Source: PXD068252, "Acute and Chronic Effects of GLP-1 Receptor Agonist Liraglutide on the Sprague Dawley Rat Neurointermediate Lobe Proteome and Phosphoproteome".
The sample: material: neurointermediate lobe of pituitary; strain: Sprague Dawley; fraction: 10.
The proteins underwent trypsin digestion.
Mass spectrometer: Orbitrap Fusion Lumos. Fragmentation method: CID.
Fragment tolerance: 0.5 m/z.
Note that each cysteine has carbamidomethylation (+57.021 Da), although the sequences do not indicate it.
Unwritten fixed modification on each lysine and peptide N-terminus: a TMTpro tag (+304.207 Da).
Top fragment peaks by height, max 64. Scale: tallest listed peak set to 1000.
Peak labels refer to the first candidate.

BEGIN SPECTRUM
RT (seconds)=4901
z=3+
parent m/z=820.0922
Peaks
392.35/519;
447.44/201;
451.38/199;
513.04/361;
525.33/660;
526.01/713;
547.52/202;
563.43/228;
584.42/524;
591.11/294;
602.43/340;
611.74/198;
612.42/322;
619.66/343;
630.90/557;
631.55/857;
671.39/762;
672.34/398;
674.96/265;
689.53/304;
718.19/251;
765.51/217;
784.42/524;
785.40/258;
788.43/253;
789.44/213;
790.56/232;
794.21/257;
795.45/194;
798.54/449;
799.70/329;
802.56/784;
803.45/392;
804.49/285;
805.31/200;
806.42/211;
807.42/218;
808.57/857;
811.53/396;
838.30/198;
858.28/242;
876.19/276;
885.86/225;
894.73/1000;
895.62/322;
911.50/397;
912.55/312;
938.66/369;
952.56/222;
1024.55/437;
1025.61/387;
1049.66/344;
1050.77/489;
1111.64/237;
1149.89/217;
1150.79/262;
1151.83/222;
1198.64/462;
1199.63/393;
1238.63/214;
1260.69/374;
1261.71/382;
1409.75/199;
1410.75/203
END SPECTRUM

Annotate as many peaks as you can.
584.42 is y(5), 671.39 is y(6) +S, 784.42 is y(7) +L, 952.56 is y(9) +PA, 1049.66 is y(10) +P, 525.33 is y(10)²⁺, 1260.69 is y(12) +PN, 630.90 is y(12)²⁺, 718.19 is y(14)²⁺ +SS, 798.54 is b(5), 911.50 is b(6) +L, 1024.55 is b(7) +I, 1111.64 is b(8) +S, 1198.64 is b(9) +S, 1409.75 is b(11) +PN, 802.56 is b(13)²⁺ +PP, 838.30 is b(14)²⁺ +A, 894.73 is b(15)²⁺ +L, 1050.77 is b(18)²⁺ +SPQ, 765.51 is y(15)-H2O²⁺, 672.34 is y(6) 13C, 785.40 is y(7) 13C, 1199.63 is b(9) 13C, 1410.75 is b(11) 13C

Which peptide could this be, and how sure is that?
M[Oxidation]SGDSLISSPNPPALSPQPSR
Chance of being right: 99%
Also possible: none found

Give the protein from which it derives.
Mitochondrial antiviral-signaling protein (Mavs, Q66HG9), residues 171 to 191.

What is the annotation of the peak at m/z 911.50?
Ion: b(6). m/z: 911.50. Corresponds to the first 6 residues (MSGDSL), charge 1+.

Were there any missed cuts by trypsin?
It has none.

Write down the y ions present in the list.
y5, y6, y7, y9, y10, y12 and y14.